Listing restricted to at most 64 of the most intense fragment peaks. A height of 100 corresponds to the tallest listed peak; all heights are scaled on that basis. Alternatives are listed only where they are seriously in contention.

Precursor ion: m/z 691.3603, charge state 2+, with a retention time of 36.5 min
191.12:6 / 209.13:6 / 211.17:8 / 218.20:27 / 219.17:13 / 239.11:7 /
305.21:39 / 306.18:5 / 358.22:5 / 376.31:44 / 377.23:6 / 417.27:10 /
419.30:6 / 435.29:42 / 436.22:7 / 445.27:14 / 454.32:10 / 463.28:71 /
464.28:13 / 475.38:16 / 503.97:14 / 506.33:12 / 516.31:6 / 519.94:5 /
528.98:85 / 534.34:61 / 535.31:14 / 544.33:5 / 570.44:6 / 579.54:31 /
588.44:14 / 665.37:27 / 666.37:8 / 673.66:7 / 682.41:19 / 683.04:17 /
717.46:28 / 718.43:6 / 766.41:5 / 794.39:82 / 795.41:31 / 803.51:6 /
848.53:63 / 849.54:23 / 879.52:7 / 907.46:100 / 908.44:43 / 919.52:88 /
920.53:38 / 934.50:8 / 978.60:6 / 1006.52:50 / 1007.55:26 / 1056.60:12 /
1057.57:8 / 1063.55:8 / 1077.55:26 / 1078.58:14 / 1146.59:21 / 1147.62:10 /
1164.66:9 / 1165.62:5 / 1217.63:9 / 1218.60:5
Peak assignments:
  907.46 b8+
  919.52 y9+
  528.98 y10++
  794.39 b7+
  463.28 b4+
  848.53 y8+
  534.34 b5+
  1006.52 b9+
  376.31 y4+
  908.44 b8+ isotope
  435.29 a4+
  305.21 y3+
  920.53 y9+ isotope
  795.41 b7+ isotope
  579.54 y11++
  717.46 y7+
  218.20 y2+
  665.37 b6+
  1077.55 b10+
  1007.55 b9+ isotope
  849.54 y8+ isotope
  1146.59 b11-H2O+
  682.41 parent-H2O++
  475.38 y5+
  588.44 y6+
  445.27 b4-H2O+
  535.31 b5+ isotope
  503.97 b9++
  1078.58 b10+ isotope
  464.28 b4+ isotope
  506.33 a5+
  1056.60 y10+
  454.32 b8++
  1164.66 b11+
  1217.63 b12-H2O+
  1057.57 y10+ isotope
  666.37 b6+ isotope
  879.52 a8+
  718.43 y7+ isotope
  516.31 b5-H2O+
  570.44 y6-H2O+
  978.60 a9+
  377.23 y4+ isotope
  358.22 y4-H2O+
  766.41 a7+
  1165.62 b11+ isotope
  519.94 y10-H2O++
Matches:
#1 [Gln->pyro-Glu]-QITHAMELVASAK: almost certain
Precursor mass error: -0.8 ppm | Share of listed intensity explained: 91% | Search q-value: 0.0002 | Neutral mass: 1380.706 Da | Stretches of unproven order: Q1-I2, A12-K13

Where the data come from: Recorded for this sample: organism: enrichment culture (Acetobacterium wieringae and Comamonas sp.); material: cells; medium: H2/bicarbonate minimal medium; treatment: no isoprene; time: 10 days. The digestion used trypsin. For these measurements the instrument was Orbitrap Fusion Lumos and fragmentation was done by HCD. Expect fragment mass errors of up to 0.5 m/z.